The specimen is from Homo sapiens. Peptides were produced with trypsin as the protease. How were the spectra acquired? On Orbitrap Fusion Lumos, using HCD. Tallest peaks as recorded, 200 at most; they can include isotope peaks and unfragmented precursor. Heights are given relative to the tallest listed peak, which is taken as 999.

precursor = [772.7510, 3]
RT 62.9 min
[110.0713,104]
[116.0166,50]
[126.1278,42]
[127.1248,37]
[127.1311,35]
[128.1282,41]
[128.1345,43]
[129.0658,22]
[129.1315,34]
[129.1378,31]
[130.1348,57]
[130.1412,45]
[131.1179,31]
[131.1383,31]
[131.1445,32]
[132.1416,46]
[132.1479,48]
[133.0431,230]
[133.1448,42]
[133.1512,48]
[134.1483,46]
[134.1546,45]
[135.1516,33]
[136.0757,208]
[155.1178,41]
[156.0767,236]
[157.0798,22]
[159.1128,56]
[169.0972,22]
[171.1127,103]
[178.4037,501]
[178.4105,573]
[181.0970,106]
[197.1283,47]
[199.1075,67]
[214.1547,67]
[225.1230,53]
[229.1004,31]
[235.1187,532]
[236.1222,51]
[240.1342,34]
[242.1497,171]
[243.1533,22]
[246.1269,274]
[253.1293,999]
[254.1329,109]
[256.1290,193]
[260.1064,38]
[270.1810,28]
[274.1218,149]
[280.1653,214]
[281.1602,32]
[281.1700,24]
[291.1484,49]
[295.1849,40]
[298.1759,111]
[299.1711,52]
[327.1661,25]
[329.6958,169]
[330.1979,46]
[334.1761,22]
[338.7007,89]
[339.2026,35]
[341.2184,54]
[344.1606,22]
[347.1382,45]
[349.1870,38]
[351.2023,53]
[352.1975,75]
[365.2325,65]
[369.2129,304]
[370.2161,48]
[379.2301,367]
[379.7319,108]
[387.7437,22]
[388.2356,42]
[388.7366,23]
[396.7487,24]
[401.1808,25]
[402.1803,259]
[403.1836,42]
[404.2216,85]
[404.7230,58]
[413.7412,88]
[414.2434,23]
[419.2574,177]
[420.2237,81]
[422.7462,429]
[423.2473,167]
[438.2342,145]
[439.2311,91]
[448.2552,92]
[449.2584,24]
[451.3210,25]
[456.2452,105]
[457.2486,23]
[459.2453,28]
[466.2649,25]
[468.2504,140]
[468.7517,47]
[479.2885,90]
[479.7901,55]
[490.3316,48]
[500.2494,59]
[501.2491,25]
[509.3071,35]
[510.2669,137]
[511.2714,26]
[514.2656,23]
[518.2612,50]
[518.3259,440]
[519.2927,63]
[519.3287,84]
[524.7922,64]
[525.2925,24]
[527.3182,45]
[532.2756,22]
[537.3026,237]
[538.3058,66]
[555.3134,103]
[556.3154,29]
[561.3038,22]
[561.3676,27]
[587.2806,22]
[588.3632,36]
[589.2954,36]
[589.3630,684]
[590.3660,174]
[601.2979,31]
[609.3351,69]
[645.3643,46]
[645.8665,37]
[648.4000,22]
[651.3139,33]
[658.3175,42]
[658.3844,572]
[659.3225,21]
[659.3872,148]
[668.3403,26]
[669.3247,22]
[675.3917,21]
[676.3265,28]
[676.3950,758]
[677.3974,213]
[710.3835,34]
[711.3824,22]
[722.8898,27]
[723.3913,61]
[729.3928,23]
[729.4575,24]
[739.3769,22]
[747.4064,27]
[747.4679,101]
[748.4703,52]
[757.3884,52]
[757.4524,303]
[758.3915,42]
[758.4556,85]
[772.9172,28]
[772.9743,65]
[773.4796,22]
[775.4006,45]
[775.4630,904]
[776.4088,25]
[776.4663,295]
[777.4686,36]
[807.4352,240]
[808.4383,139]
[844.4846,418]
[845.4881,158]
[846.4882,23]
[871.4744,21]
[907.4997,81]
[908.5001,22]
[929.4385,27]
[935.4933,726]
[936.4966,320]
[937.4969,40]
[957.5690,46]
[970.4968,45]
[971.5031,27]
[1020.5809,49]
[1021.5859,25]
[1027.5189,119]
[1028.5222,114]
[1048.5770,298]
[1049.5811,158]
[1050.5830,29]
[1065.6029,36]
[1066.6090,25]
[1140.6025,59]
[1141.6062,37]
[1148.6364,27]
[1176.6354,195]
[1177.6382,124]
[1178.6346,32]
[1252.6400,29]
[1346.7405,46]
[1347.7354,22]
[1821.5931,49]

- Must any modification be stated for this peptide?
  Yes, it has a TMTpro tag on the N-terminus and carbamidomethylation on C6.

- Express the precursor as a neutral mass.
  Using (m/z − 1.00728) × 3, the mass is 2315.231 Da.

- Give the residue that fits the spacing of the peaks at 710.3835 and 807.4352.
  The observed gap, 97.0517, agrees with the residue mass of proline (P), 97.0528.

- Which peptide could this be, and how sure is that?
  [TMTpro]-NVASVC[Carbamidomethyl]LQIGYPTVASVPH [0.99]

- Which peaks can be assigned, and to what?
  110.0713 = imm H; 126.1278 = reporter; 127.1248 = reporter; 127.1311 = reporter; 128.1282 = reporter; 128.1345 = reporter; 129.1315 = reporter; 129.1378 = reporter; 130.1348 = reporter; 130.1412 = reporter; 131.1383 = reporter; 131.1445 = reporter; 132.1416 = reporter; 132.1479 = reporter; 133.0431 = imm C(cam); 133.1448 = reporter; 133.1512 = reporter; 134.1483 = reporter; 134.1546 = reporter; 135.1516 = reporter; 136.0757 = imm Y; 156.0767 = y1; 157.0798 = y1 13C; 171.1127 = internal-VA; 181.0970 = internal-PT-H2O; 197.1283 = internal-VP; 199.1075 = internal-PT; 214.1547 = internal-LQ-CO; 235.1187 = y2-H2O; 236.1222 = y2-H2O 13C; 242.1497 = internal-LQ; 243.1533 = internal-LQ 13C; 246.1269 = internal-C[Carbamidomethyl]L-CO; 253.1293 = y2; 254.1329 = y2 13C; 260.1064 = internal-VC[Carbamidomethyl]; 274.1218 = internal-C[Carbamidomethyl]L; 280.1653 = internal-PTV-H2O; 281.1700 = internal-PTV-H2O 13C; 298.1759 = internal-PTV; 299.1711 = internal-QIG; 334.1761 = internal-IGY; 347.1382 = internal-SVC[Carbamidomethyl]; 352.1975 = y3; 369.2129 = internal-PTVA; 370.2161 = internal-PTVA 13C; 402.1803 = internal-C[Carbamidomethyl]LQ; 403.1836 = internal-C[Carbamidomethyl]LQ 13C; 404.2216 = y8²⁺; 404.7230 = y8²⁺ 13C; 419.2574 = b1; 439.2311 = y4; 456.2452 = internal-PTVAS; 457.2486 = internal-PTVAS 13C; 490.3316 = a2; 501.2491 = internal-VC[Carbamidomethyl]LQ; 510.2669 = y5; 511.2714 = y5 13C; 514.2656 = y10²⁺; 518.3259 = b2; 519.3287 = b2 13C; 555.3134 = internal-PTVASV; 556.3154 = internal-PTVASV 13C; 561.3676 = a3; 589.3630 = b3; 590.3660 = b3 13C; 609.3351 = y6; 648.4000 = a4; 658.3844 = b4-H2O; 659.3872 = b4-H2O 13C; 676.3950 = b4; 677.3974 = b4 13C; 710.3835 = y7; 711.3824 = y7 13C; 747.4679 = a5; 748.4703 = a5 13C; 757.4524 = b5-H2O; 758.4556 = b5-H2O 13C; 775.4630 = b5; 776.4663 = b5 13C; 777.4686 = b5 13C2; 807.4352 = y8; 808.4383 = y8 13C; 907.4997 = a6; 908.5001 = a6 13C; 935.4933 = b6; 936.4966 = b6 13C; 937.4969 = b6 13C2; 970.4968 = y9; 971.5031 = y9 13C; 1020.5809 = a7; 1021.5859 = a7 13C; 1027.5189 = y10; 1028.5222 = y10 13C; 1048.5770 = b7; 1049.5811 = b7 13C; 1050.5830 = b7 13C2; 1140.6025 = y11; 1141.6062 = y11 13C; 1148.6364 = a8; 1176.6354 = b8; 1177.6382 = b8 13C; 1178.6346 = b8 13C2; 1346.7405 = b10; 1347.7354 = b10 13C